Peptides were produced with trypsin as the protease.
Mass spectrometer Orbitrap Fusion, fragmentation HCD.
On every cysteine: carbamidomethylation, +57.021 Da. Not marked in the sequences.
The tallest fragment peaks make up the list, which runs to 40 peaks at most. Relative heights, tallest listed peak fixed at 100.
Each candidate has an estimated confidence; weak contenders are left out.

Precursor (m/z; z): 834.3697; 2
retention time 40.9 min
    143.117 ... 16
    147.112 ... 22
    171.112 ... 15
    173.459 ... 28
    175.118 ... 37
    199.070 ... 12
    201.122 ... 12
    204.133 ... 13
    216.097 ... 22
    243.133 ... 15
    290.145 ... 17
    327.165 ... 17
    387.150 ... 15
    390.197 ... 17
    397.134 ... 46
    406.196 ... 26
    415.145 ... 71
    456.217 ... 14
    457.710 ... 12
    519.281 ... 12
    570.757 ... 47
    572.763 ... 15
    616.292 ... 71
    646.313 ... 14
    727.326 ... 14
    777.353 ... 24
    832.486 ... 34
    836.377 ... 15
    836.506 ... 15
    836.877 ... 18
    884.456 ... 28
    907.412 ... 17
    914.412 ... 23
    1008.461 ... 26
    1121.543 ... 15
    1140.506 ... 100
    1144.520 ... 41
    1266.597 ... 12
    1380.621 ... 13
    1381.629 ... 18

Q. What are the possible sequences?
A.
  [-17.0265]-QSDTLPEHMNLEDR (prob. 0.99)

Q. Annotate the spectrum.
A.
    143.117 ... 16 [none]
    147.112 ... 22 [none]
    171.112 ... 15 [none]
    173.459 ... 28 [none]
    175.118 ... 37 [y1+]
    199.070 ... 12 [b2+]
    201.122 ... 12 [none]
    204.133 ... 13 [none]
    216.097 ... 22 [none]
    243.133 ... 15 [int(LE)]
    290.145 ... 17 [y2+]
    327.165 ... 17 [none]
    387.150 ... 15 [a4+]
    390.197 ... 17 [none]
    397.134 ... 46 [b4-H2O+]
    406.196 ... 26 [none]
    415.145 ... 71 [b4+]
    456.217 ... 14 [none]
    457.710 ... 12 [y7++]
    519.281 ... 12 [none]
    570.757 ... 47 [y9++]
    572.763 ... 15 [none]
    616.292 ... 71 [none]
    646.313 ... 14 [y5+]
    727.326 ... 14 [none]
    777.353 ... 24 [y6+]
    832.486 ... 34 [none]
    836.377 ... 15 [none]
    836.506 ... 15 [none]
    836.877 ... 18 [none]
    884.456 ... 28 [none]
    907.412 ... 17 [none]
    914.412 ... 23 [y7+]
    1008.461 ... 26 [none]
    1121.543 ... 15 [none]
    1140.506 ... 100 [y9+]
    1144.520 ... 41 [none]
    1266.597 ... 12 [none]
    1380.621 ... 13 [none]
    1381.629 ... 18 [none]

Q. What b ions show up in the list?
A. b2 and b4.